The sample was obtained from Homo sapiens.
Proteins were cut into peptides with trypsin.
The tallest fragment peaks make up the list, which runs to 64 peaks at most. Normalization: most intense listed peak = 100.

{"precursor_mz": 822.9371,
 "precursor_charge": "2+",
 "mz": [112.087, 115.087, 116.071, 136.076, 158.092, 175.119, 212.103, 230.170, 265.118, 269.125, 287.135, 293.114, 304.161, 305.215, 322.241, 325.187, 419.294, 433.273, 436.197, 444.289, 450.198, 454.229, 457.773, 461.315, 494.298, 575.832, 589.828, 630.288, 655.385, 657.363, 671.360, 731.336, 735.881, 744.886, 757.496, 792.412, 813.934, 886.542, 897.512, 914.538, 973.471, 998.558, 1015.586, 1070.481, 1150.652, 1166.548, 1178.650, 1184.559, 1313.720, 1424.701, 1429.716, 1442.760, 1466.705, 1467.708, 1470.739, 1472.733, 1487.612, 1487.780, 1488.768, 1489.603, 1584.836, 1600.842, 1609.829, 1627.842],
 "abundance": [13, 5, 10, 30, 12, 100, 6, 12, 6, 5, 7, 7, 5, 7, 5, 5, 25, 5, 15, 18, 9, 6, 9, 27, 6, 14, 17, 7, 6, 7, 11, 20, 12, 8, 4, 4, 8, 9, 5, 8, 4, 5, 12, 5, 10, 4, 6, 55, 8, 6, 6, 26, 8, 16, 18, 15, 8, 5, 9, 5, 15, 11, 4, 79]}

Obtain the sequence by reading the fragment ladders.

Given a precursor m/z of 822.9371 and a charge of 2+, the neutral mass equals 1643.860 Da.

y ions in order from the C-terminus, measured from water plus a proton (19.018):
y1 175.119: +156.101 = R
y2 304.161: +129.042 = E
y4 630.288: +326.127 = maybe Y + Y
y5 731.336: +101.048 = T
y7 973.471: +242.135 = maybe E + L/I; order not shown
y9 1184.559: +211.088 = maybe N + P; order not shown
Last y ion to whole peptide (MH+): 460.31 = R with the terminal +304.21

b series, read from the N-terminus, starting from a proton (1.007):
b1 461.315: +460.308 = R with the terminal +304.21
b(n) 914.538: +453.223 = an unresolved gap
b(n) 1015.586: +101.048 = T
b(n) 1178.650: +163.064 = Y
Last b ion to whole peptide (MH+, less water): 448.21 = an unresolved gap

Across the two ladders, b 1178.650 to the complement of y 304.161: 163.06 = Y

Together the steps give (+304.21)-R<211.088><242.135>TYYER, with each open stretch written as its mass.

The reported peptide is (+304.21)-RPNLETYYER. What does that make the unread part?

PN weighs 211.096, for the gap of 211.088.
LE weighs 242.127, for the gap of 242.135.
The peptide's calculated mass is 1643.859 Da.

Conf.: confident
Peak annotations: R-17 immonium = 112.087, Y immonium = 136.076, y1-17 = 158.092, y1 = 175.119, internal-PN = 212.103, internal-TY = 265.118, y2-17 = 287.135, internal-YE = 293.114, y2 = 304.161, cleaved tag = 305.215, internal-PNL = 325.187, y3-17 = 450.198, internal-PNLE = 454.229, b5^2 = 457.773, b1 = 461.315, b7^2 = 589.828, y4 = 630.288, b3-17 = 655.385, b8^2 = 671.360, y5 = 731.336, b9^2 = 735.881, prec-18^2 = 813.934, a5 = 886.542, b5-17 = 897.512, b5 = 914.538, y7 = 973.471, b6-17 = 998.558, b6 = 1015.586, y8-17 = 1070.481, a7 = 1150.652, y9-18 = 1166.548, b7 = 1178.650, y9 = 1184.559